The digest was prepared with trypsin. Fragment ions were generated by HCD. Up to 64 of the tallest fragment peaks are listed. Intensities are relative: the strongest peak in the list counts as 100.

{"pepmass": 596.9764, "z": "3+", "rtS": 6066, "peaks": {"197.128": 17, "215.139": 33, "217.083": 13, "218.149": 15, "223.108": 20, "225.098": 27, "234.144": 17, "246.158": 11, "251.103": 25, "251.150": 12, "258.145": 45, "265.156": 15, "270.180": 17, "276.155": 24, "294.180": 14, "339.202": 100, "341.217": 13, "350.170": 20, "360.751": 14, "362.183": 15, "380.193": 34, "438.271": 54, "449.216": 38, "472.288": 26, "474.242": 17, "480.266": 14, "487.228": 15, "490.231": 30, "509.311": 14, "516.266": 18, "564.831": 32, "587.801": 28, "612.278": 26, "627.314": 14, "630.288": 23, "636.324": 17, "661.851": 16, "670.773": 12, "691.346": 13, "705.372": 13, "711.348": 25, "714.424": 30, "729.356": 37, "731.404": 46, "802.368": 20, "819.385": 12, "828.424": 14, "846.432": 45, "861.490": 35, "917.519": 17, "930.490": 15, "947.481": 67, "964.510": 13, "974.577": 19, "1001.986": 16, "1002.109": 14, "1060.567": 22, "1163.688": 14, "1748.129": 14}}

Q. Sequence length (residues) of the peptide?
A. Peptide length = 15 residues.

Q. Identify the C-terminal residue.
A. Residue: lysine (K).

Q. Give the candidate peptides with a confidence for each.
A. ELHSYVITDAIRDEK
Certainty: 99%
Also possible: none in contention

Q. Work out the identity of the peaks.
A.
ion	m/z
y8	947.481
y6	731.404
y7	846.432
y2-H2O	258.145
b4-H2O	449.216
b6	729.356
b3	380.193
a2	215.139
b5-H2O	612.278
b6-H2O	711.348
y2	276.155
b5	630.288
y9	1060.567
int. SYV	350.170
y13^3	516.266
y8^2	474.242
y11^2	661.851
int. HSYV	487.228
b3-H2O	362.183
y7-H2O	828.424
y12^2	705.372